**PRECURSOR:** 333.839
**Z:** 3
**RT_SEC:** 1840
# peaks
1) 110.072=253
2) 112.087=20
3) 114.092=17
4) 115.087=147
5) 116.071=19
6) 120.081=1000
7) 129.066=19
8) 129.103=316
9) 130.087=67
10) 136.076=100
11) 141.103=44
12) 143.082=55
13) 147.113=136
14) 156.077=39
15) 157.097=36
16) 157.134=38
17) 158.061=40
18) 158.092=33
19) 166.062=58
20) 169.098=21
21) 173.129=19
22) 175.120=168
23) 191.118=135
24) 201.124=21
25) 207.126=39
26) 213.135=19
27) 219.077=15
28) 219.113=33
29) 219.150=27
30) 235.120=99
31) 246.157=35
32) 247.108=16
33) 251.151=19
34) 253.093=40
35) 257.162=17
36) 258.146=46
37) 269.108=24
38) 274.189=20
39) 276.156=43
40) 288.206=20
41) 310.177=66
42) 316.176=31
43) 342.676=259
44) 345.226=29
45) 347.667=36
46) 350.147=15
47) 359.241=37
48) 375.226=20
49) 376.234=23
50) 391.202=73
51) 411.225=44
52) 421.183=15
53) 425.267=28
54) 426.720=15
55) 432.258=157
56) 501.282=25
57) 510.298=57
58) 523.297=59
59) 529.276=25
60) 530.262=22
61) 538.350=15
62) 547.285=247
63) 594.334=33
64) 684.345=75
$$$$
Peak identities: 110.072 [immonium H], 112.087 [immonium R-NH3], 120.081 [immonium F], 141.103 [int AP-CO], 158.092 [y1-NH3+], 169.098 [int AP], 175.120 [y1+], 191.118 [a2+], 207.126 [int PH-CO], 219.113 [b2+], 235.120 [int PH], 253.093 [int HN(deam)], 257.162 [y2-NH3+], 258.146 [int SAV], 274.189 [y2+], 342.676 [y6++], 345.226 [y3+], 350.147 [int PHN(deam)], 391.202 [y7++], 421.183 [int APHN(deam)], 426.720 [y8++], 432.258 [y4+], 529.276 [y5-H2O+], 530.262 [y5-NH3+], 547.285 [y5+], 684.345 [y6+]
Proposed peptide: FAPHN(deam)SAVR (secure)
PTMs: deamidation on N5
Formula: C44H66N14O13
Cleavages seen: 8 of 8
Precursor neutral mass: 998.495 Da
Stretches of unproven order: none

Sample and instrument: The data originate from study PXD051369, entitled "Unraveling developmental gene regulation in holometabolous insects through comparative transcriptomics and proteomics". Sample: Bombyx mori. Experimental condition: material: whole animal; time: pupa, day 3 post-pupation; stage: pupa. Proteolysis: trypsin. MS/MS on Orbitrap Exploris 480, fragmentation by HCD.